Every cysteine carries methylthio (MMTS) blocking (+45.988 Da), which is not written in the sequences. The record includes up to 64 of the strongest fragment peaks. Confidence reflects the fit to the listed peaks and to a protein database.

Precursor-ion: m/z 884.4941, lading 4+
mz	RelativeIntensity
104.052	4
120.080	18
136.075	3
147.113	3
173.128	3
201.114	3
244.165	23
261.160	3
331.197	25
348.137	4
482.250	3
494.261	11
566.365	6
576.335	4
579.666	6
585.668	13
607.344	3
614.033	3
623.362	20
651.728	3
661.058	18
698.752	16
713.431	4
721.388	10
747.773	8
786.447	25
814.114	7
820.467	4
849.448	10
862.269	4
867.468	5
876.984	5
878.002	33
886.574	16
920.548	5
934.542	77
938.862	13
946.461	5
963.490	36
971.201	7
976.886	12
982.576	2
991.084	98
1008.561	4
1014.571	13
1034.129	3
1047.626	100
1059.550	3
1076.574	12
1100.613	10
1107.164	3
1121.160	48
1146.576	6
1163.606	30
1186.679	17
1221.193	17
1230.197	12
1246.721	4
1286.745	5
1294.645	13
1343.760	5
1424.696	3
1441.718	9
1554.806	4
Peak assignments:
imm. M 104.052
imm. F 120.080
imm. Y 136.075
y_1+ 147.113
y_2+ 244.165
int(LF) 261.160
y_3+ 331.197
y_8++ 482.250
y_4+ 494.261
b_15+++ 585.668
y_5+ 607.344
b_16+++ 623.362
b_17+++ 661.058
b_18+++ 698.752
y_6+ 721.388
b_19+++ 747.773
b_21+++ 820.467
y_7+ 849.448
b_15++ 878.002
b_16++ 934.542
b_24+++ 938.862
y_8-NH3+ 946.461
y_8+ 963.490
b_17-NH3++ 982.576
b_17++ 991.084
b_26+++ 1014.571
b_18++ 1047.626
y_9-NH3+ 1059.550
y_9+ 1076.574
b_19++ 1121.160
y_10-NH3+ 1146.576
y_10+ 1163.606
b_20++ 1186.679
b_21-H2O++ 1221.193
b_21++ 1230.197
b_22++ 1286.745
y_11+ 1294.645
b_23++ 1343.760
y_12-NH3+ 1424.696
y_12+ 1441.718
y_13+ 1554.806
Proposed peptide: VSEALKKFRPQLQTQLILFMSLNQNIYSPK
Confidence: very high
Alternatives: -
Modifications: none | Chemical formula: C162H264N42O44S | Calculated mass: 3533.9432 Da | Precursor neutral mass: 3533.947 Da | Residues whose order the peaks leave open: V1-Q15

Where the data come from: The sample under study is from Paramecium triaurelia. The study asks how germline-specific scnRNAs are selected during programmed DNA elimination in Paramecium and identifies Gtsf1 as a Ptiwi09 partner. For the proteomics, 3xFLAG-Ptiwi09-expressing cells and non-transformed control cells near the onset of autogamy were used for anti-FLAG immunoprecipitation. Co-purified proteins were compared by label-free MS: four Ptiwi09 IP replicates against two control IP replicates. Anti-FLAG M2 agarose IP of whole-cell lysates; on-bead TCEP/MMTS reduction-alkylation and trypsin digestion; nano-LC RP-18 (0-35% ACN, 160 min) on an Orbitrap Elite with data-dependent MS/MS; label-free quantification. Experimental condition: strain: 51; material: whole cells; time: about 1.5 h before onset of autogamy; extract: anti-FLAG immunoprecipitation. Proteins were subjected to digestion with trypsin. Instrument: LTQ Orbitrap Elite.